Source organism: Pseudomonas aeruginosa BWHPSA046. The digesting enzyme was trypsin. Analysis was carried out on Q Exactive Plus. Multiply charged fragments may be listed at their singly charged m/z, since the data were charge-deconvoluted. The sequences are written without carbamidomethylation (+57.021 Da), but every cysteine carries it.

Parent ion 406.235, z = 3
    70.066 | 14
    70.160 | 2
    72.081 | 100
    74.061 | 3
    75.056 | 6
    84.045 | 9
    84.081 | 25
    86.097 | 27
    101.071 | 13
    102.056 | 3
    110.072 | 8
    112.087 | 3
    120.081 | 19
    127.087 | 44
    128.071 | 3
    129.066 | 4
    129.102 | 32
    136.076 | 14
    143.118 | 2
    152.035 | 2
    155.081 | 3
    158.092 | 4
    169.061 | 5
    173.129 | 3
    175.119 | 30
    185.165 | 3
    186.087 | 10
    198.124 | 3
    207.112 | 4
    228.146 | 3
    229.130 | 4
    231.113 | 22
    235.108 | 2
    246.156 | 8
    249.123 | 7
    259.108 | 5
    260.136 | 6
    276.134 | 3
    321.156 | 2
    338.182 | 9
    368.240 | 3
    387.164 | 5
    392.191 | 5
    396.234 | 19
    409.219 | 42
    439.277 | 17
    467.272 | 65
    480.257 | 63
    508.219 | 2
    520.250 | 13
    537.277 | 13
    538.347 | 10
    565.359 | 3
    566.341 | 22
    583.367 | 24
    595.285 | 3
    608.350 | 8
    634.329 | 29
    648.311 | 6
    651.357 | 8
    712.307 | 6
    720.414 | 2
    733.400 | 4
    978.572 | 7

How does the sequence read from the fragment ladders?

Taking the precursor at m/z 406.235 with its charge of 3+, we get a neutral mass of 1215.683 Da.

y ions, from the C-terminus, starting at water plus a proton (19.018):
y1 175.119: +156.101 = R
y2 246.156: +71.037 = A
y3 409.219: +163.063 = Y
y4 480.257: +71.038 = A
y5 651.357: +171.100 = K(+43.01)
From: last y ion; to: whole peptide (MH+); difference: 565.33 = a stretch of undetermined residues

b series, read from the N-terminus, beginning at a proton (1.007):
b2 228.146: +227.139 = perhaps A + R, or L/I + N, or Q + V (order unknown)
b4 396.234: +168.088 = perhaps A + P (order unknown)
b5 467.272: +71.038 = A
b6 566.341: +99.069 = V

That gives <gap 227.139><gap 168.088>AVK[Carbamyl]AYAR; these steps do not settle the rest.

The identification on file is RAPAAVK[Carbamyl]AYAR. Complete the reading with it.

227.139 Da is RA, whose residues add up to 227.138.
168.088 Da is PA, whose residues add up to 168.090.
Its calculated mass is 1215.684 Da, and the precursor gives 1215.683.

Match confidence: 0.90
Annotation:
| m/z | ion |
|---|---|
| 175.12 | y1 |
| 246.16 | y2 |
| 409.22 | y3 |
| 480.26 | y4 |
| 651.36 | y5 |
| 228.15 | b2 |
| 396.23 | b4 |
| 467.27 | b5 |
| 566.34 | b6 |
| 158.09 | y1-17 |
| 229.13 | y2-17 |
| 392.19 | y3-17 |
| 634.33 | y5-17 |
| 733.40 | y6-17 |
| 720.41 | b7-17 |
| 368.24 | a4 |
| 439.28 | a5 |
| 538.35 | a6 |
| 207.11 | internal-AY-28 |
| 235.11 | internal-AY |
| 70.07 | Imm-P |
| 72.08 | Imm-V |
| 112.09 | Imm-R-17 |
| 136.08 | Imm-Y |